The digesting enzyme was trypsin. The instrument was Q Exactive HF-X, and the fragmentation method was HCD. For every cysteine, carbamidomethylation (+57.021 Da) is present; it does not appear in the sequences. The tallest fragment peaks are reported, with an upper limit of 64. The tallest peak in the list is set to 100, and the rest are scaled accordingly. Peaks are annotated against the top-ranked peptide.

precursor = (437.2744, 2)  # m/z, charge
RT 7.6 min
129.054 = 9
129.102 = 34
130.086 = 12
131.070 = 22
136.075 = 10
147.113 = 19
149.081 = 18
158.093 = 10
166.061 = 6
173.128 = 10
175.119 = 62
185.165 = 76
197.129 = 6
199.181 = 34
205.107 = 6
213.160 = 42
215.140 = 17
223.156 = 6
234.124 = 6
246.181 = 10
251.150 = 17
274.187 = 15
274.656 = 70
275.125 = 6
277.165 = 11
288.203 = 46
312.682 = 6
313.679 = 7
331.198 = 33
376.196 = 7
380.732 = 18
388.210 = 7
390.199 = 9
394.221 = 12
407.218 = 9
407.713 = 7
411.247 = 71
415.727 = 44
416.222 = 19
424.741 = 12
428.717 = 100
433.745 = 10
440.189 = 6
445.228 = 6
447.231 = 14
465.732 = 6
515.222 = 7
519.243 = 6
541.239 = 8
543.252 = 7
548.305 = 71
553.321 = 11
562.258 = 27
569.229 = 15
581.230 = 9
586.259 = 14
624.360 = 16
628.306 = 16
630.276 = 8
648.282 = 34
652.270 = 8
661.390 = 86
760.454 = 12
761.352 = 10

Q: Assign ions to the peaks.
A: 175.119 y1 | 274.187 y2 | 411.247 y3 | 548.305 y4 | 274.656 y4^2 | 661.390 y5 | 331.198 y5^2 | 760.454 y6 | 380.732 y6^2 | 213.160 b2 | 158.093 y1-NH3 | 394.221 y3-NH3 | 185.165 a2 | 223.156 internal-LH-CO | 251.150 internal-LH | 275.125 internal-HH | 388.210 internal-LHH

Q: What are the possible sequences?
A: {"LVLHHVR": "99%"}

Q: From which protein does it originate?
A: Nephrocystin-3 (Nphp3, Q7TNH6), residues 746 to 752.

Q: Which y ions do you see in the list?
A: y1, y2, y3, y4, y5 and y6.